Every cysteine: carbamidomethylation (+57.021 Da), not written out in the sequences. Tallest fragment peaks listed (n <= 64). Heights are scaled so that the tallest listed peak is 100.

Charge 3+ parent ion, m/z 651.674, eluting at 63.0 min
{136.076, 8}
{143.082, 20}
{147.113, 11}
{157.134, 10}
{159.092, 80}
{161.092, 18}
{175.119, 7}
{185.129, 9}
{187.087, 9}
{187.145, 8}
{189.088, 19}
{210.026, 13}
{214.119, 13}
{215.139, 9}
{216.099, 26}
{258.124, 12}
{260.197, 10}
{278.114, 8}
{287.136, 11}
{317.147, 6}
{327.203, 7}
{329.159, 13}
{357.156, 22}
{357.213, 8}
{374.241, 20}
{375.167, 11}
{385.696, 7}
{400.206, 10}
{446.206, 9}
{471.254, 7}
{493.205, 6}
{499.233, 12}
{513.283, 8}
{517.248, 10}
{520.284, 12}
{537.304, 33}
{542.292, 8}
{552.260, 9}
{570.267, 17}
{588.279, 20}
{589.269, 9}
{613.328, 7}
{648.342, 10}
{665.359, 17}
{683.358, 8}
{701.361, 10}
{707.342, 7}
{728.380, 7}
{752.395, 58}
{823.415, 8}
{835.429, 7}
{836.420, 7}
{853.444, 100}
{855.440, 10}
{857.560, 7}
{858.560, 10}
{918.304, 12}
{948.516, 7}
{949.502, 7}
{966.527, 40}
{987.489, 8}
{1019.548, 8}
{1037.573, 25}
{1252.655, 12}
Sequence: STWAAALSQALTSQYNLK
Confidence in the match: 99%
Mods: none | Calculated mass: 1952.0003 Da | Share of listed intensity explained: 82% | Bonds covered: 14 of 17 | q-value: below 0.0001 | Precursor neutral mass: 1952.000 Da | Residues whose order the peaks leave open: S1-T2, S8-Q9
Labelled peaks:
- Imm-Y, 136.076
- int AA, 143.082
- y1, 147.113
- int AL-CO, 157.134
- Imm-W, 159.092
- a2, 161.092
- int AL, 185.129
- int LT-CO, 187.145
- b2, 189.088
- int AAA, 214.119
- int LT, 215.139
- int SQ, 216.099
- int WA, 258.124
- y2, 260.197
- int YN, 278.114
- int SQA, 287.136
- int TSQ, 317.147
- int AAAL, 327.203
- int WAA, 329.159
- b3-H2O, 357.156
- y3-NH3, 357.213
- y3, 374.241
- b3, 375.167
- b4, 446.206
- int SQYN, 493.205
- b5-H2O, 499.233
- y4, 537.304
- b6-H2O, 570.267
- b6, 588.279
- y5-NH3, 648.342
- y5, 665.359
- b7-H2O, 683.358
- b7, 701.361
- y6, 752.395
- y7-H2O, 835.429
- y7-NH3, 836.420
- y7, 853.444
- y8-H2O, 948.516
- y8-NH3, 949.502
- y8, 966.527
- b10, 987.489
- y9-H2O, 1019.548
- y9, 1037.573
- y11, 1252.655

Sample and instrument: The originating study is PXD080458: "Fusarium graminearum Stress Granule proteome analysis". The origin of the sample is Fusarium graminearum. Digestion protease: trypsin. Spectrometer: Q Exactive.